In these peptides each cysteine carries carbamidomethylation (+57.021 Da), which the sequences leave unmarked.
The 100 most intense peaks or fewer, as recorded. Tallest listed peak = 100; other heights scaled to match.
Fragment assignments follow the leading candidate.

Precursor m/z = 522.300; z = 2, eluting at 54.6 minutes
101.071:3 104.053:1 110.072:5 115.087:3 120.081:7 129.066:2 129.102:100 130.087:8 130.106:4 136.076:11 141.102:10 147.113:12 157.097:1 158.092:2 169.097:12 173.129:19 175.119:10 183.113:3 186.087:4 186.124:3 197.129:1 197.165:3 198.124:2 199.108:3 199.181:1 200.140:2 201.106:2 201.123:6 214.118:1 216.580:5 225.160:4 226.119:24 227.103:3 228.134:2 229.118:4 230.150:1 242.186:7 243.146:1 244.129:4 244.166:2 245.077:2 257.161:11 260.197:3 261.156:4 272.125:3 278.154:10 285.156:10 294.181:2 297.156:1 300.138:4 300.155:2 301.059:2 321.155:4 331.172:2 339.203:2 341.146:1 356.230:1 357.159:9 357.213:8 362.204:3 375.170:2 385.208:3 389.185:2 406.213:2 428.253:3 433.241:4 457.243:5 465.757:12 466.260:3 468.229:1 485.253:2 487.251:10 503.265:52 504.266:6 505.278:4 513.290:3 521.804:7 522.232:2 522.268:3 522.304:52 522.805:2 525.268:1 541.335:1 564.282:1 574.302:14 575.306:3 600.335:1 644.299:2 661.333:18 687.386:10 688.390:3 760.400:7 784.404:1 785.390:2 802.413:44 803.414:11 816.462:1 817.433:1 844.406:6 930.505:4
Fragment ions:
mz,ion
147.113,y1
278.154,y2
406.213,y3
503.265,y4
574.302,y5
687.386,y6
802.413,y7
930.505,y8
465.757,y8++
242.186,b2
357.213,b3
541.335,b5
129.102,y1-H2O
130.087,y1-NH3
389.185,y3-NH3
485.253,y4-H2O
784.404,y7-H2O
785.390,y7-NH3
457.243,y8-NH3++
225.160,b2-NH3
339.203,b3-H2O
513.290,parent-H2O++
297.156,APQ internal
300.155,DLA internal
357.159,PQM internal
428.253,KDLA internal
101.071,imm(Q)
104.053,imm(M)
130.106,y1-H2O isotope
466.260,y8++ isotope
504.266,y4 isotope
575.306,y5 isotope
688.390,y6 isotope
803.414,y7 isotope
Best hit: LKDLAPQMK (0.99)
PTMs: none | Elemental formula: C46H82N12O13S | Intensity explained: 51% | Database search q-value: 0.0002 | Precursor neutral mass: 1042.585 Da | Residues whose order the peaks leave open: none

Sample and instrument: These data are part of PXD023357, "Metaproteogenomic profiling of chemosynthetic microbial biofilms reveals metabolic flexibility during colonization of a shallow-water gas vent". Proteins extracted in Laemmli buffer with DTT, sonication, 95 °C, then urea; SDS-PAGE in-gel tryptic digest; label-free nanoLC-MS/MS on C18 with Q Exactive HF, data-dependent top-20 HCD; X!Tandem search against metagenomes. Peptides were generated by digestion with trypsin.